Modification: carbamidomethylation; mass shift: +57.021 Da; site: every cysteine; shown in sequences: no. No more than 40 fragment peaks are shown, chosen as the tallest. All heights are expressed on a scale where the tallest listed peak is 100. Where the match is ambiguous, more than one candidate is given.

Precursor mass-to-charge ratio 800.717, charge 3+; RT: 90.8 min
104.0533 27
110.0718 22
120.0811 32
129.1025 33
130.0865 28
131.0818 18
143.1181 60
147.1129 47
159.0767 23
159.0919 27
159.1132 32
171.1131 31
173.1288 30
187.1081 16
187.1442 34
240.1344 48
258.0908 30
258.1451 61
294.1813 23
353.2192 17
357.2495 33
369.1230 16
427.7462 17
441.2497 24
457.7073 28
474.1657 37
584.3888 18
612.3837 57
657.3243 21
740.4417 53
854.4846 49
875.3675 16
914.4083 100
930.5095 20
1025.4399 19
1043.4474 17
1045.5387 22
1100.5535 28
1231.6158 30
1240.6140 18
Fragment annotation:
104.0533: immonium M
120.0811: immonium F
129.1025: y1-H2O
130.0865: y1-NH3
131.0818: a2
147.1129: y1
159.0767: b2
159.1132: internal-SV-CO
187.1081: internal-SV
258.0908: internal-PC
294.1813: y2
427.7462: b8²⁺
441.2497: y3
457.7073: y7²⁺
474.1657: internal-PCTD
584.3888: a6
612.3837: b6
657.3243: y5
740.4417: b7
854.4846: b8
914.4083: y7
1025.4399: y8-H2O
1043.4474: y8
1100.5535: b10
1240.6140: b12-H2O
Call: SAARLIQNMDASVEPCTDFFK
P(correct): 0.99
Other contenders: none in contention
Theoretical neutral mass: 2399.1250 Da
Matched intensity: 63%
Bond coverage: 11 of 20
Order taken from the database: S1-A2, A3-I6, M9-D10, A11-V13, P15-C16, T17-D18
Another precursor seems to contribute: GLSIWDTFSHTPLK, 2+, precursor 801.42. Ions: b2 171.1131, b3 258.1451, y3 357.2495, y8 930.5095, y9 1045.5387, y10 1231.6158

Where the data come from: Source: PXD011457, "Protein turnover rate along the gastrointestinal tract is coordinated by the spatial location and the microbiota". Sample: Mus musculus. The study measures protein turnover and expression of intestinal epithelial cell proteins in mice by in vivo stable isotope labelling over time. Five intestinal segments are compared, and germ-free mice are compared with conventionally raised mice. Sample conditions: fraction: SAX fraction pH 3. The proteins had been digested by trypsin. Fragmentation: HCD.